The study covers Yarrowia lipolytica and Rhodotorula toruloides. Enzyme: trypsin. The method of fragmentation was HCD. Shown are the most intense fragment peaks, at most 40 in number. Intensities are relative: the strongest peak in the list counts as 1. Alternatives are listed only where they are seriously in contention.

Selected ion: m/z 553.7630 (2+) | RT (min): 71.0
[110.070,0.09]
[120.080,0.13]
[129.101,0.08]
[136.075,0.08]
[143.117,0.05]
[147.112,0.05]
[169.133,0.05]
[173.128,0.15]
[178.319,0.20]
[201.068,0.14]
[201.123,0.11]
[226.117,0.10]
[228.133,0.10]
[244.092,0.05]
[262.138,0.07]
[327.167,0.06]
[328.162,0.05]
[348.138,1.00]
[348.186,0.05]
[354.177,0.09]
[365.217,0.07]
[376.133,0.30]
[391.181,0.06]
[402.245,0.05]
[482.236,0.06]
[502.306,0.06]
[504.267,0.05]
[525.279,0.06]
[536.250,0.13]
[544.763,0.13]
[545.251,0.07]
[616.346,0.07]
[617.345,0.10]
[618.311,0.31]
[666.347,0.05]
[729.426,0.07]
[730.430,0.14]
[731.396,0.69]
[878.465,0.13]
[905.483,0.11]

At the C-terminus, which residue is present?
That is lysine (K).

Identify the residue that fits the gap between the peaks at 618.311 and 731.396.
The difference is 113.085, which corresponds to leucine or isoleucine (L/I), residue mass 113.084.

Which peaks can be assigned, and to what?
147.112 y1
262.138 y2
391.181 y3
504.267 y4
618.311 y5
731.396 y6
878.465 y7
376.133 b2
129.101 y1-H2O
201.068 a1
348.138 a2
544.763 parent-H2O++
545.251 parent-NH3++
228.133 internal-IN
120.080 F immonium

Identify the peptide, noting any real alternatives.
{"C[Nethylmaleimide]FINLEDK": "99%"}

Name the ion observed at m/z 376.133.
m/z 376.133 is labelled b2, which refers to the first 2 residues (CF), charge 1+.